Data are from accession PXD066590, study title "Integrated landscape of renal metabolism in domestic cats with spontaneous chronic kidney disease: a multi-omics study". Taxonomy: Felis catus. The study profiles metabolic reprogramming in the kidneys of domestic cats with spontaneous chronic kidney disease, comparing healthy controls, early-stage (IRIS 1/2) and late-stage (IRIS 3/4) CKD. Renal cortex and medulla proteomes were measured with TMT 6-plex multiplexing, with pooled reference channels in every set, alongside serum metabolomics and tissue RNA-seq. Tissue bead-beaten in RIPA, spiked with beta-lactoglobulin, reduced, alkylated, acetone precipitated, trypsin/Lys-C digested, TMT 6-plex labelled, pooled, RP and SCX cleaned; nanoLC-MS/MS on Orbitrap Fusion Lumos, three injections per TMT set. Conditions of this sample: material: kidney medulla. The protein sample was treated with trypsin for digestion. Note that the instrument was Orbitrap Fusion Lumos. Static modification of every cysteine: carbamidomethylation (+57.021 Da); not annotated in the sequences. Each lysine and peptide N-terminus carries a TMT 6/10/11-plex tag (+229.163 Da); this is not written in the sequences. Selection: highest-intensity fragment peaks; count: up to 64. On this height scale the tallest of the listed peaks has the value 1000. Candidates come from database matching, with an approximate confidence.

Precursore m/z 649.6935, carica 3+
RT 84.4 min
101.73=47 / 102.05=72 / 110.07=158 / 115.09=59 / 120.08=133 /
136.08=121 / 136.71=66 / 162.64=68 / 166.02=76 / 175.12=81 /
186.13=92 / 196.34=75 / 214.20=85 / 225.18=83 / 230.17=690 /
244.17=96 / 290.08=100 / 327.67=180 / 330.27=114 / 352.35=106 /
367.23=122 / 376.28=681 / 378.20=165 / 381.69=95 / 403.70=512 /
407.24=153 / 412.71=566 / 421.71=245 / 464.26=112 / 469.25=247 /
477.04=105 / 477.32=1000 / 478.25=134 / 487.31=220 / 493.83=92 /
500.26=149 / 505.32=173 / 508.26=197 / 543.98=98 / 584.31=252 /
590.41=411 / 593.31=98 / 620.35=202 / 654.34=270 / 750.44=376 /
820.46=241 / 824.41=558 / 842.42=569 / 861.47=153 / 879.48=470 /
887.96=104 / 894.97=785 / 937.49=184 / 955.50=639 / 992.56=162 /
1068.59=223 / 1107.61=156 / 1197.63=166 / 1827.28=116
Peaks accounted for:
376.28: y1+
477.32: y2+
590.41: y3+
750.44: y4+
879.48: y5+
992.56: y6+
367.23: b1+
654.34: b4+
327.67: b4++
378.20: b5++
842.42: b6+
421.71: b6++
955.50: b7+
478.25: b7++
1068.59: b8+
1197.63: b9+
861.47: y5-H2O+
824.41: b6-H2O+
412.71: b6-H2O++
937.49: b7-H2O+
469.25: b7-H2O++
290.08: EC internal
102.05: immonium E
110.07: immonium H
230.17: cleaved tag
Putative peptide: HATDTSLIECLTK (prob. 99%)
Modifications: only the fixed ones | Chemical formula: C78[13C]8H145N19[15N]2O27S | Monoisotopic mass: 1946.0549 Da | From protein: Ankyrin 2 (ANK2, A0ABI7Y0V4) | Location: 3651-3663 | Organism: Felis catus | Measured neutral mass: 1946.059 Da | Order taken from the database: A2-D4